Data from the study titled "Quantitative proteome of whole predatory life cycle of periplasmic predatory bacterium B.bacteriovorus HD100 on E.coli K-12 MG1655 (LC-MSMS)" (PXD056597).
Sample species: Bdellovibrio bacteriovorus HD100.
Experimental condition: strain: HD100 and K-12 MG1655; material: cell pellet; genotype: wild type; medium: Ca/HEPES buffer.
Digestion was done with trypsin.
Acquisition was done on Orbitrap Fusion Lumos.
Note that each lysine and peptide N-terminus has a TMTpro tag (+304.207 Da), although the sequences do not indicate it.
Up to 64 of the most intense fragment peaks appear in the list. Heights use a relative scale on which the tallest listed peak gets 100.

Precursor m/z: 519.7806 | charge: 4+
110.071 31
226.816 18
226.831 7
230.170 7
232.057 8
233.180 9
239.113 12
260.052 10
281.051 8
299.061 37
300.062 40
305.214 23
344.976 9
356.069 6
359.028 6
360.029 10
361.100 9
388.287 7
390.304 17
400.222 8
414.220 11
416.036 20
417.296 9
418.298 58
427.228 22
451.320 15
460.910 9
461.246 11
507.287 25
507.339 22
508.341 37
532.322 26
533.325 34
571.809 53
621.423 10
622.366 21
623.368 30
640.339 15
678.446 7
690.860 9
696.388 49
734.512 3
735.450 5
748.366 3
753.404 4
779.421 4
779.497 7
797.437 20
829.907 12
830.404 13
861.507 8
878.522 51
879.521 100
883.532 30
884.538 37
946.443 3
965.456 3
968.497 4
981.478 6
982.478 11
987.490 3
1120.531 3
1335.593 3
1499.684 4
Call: IYDTHEKYQDR
Reliability: 0.99
Modified residues: only the fixed ones
Chemical formula: C80[13C]14H144N20[15N]4O28
Monoisotopic mass: 2075.0933 Da
Precursor mass error: -0.0 ppm
Protein: Uncharacterized protein (Bd3776, Q6MGY9)
Species: Bdellovibrio bacteriovorus
Precursor neutral mass: 2075.093 Da
Stretches of unproven order: Y2-D3, K7-R11
Peaks accounted for:
imm. H	110.071
tag ion	305.214
a1	390.304
b1	418.298
y7+++	427.228
y8+++	460.910
y8+++ isotope	461.246
y5++	507.287
y6++	571.809
y7++	640.339
y8++	690.860
b3	696.388
b4-H2O	779.421
b4	797.437
y10++	829.907
y10++ isotope	830.404